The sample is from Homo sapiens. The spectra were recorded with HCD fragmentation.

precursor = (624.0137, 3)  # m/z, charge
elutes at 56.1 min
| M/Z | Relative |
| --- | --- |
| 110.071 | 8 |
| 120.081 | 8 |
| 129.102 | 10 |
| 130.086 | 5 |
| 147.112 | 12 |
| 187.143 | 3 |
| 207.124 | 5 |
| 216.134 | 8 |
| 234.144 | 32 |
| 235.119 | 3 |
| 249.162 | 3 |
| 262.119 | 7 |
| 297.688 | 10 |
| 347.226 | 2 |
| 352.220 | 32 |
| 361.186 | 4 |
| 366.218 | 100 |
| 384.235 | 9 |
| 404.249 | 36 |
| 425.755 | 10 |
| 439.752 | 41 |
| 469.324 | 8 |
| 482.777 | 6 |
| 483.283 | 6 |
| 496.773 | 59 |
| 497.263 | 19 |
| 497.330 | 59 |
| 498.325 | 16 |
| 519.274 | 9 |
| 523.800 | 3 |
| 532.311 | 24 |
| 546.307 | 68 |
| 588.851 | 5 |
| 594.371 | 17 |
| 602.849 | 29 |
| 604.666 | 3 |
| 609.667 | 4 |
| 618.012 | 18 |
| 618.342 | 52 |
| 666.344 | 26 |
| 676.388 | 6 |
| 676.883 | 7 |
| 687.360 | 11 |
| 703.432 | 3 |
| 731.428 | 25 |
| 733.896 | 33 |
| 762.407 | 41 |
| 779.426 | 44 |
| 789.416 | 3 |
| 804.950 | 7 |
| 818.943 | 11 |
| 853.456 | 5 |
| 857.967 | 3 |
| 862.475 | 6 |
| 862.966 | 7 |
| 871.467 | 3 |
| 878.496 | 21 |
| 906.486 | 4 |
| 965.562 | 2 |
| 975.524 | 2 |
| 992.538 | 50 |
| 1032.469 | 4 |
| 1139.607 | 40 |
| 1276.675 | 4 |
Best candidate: RGAVLPHFNVLFDGLSK, high, 99%
Mods: none; Molecular formula: C87H136N24O22; Precursor error: -3.6 ppm; Share of listed intensity explained: 78%; From protein: Protein VAC14 homolog (VAC14, Q08AM6)
Fragment assignments: 147.112 -> y_1, 234.144 -> y_2, 347.226 -> y_3, 404.249 -> y_4, 519.274 -> y_5, 666.344 -> y_6, 779.426 -> y_7, 1139.607 -> y_10, 1276.675 -> y_11, 687.360 -> y_12^2, 384.235 -> b_4, 249.162 -> b_5^2, 594.371 -> b_6, 297.688 -> b_6^2, 731.428 -> b_7, 366.218 -> b_7^2, 878.496 -> b_8, 439.752 -> b_8^2, 992.538 -> b_9, 496.773 -> b_9^2, 546.307 -> b_10^2, 602.849 -> b_11^2, 676.388 -> b_12^2, 733.896 -> b_13^2, 762.407 -> b_14^2, 818.943 -> b_15^2, 129.102 -> y_1-H2O, 130.086 -> y_1-NH3, 216.134 -> y_2-H2O, 853.456 -> b_16-H2O^2, 703.432 -> a_7, 618.012 -> p-H2O^3, 618.342 -> p-NH3^3, 207.124 -> PH-CO internal, 235.119 -> PH internal, 262.119 -> FN internal, 361.186 -> FNV internal, 110.071 -> H immonium, 120.081 -> F immonium